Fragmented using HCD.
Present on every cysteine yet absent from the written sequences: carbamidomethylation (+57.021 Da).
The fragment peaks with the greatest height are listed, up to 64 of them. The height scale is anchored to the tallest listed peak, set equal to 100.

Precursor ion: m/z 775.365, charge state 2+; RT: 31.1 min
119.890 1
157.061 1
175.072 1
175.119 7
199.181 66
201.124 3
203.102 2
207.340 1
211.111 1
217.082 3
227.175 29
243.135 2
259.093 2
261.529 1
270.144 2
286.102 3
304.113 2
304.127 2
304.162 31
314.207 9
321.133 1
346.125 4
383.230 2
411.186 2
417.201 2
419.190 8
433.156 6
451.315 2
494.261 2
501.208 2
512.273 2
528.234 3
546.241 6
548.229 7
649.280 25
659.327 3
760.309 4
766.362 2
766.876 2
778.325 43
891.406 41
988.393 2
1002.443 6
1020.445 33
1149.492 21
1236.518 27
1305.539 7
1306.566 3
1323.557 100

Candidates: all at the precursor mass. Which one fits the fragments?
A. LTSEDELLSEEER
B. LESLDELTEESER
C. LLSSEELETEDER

Chosen: C (LLSSEELETEDER). b and y ions that find a matching peak: 4 for A, 4 for B and 14 for C.

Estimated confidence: 99%
Fragment assignments:
  157.061 SS-H2O internal
  175.072 SS internal
  175.119 y1+
  199.181 a2+
  201.124 LS internal
  217.082 SE internal
  227.175 b2+
  243.135 EL internal
  259.093 EE internal
  286.102 SSE-H2O internal
  304.113 SSE internal
  304.162 y2+
  314.207 b3+
  346.125 SEE internal
  383.230 b4-H2O+
  417.201 LSSE internal
  419.190 y3+
  433.156 SSEE internal
  512.273 b5-H2O+
  548.229 y4+
  649.280 y5+
  659.327 b6+
  760.309 y6-H2O+
  766.362 prec-H2O++
  778.325 y6+
  891.406 y7+
  1002.443 y8-H2O+
  1020.445 y8+
  1149.492 y9+
  1236.518 y10+
  1305.539 y11-H2O+
  1323.557 y11+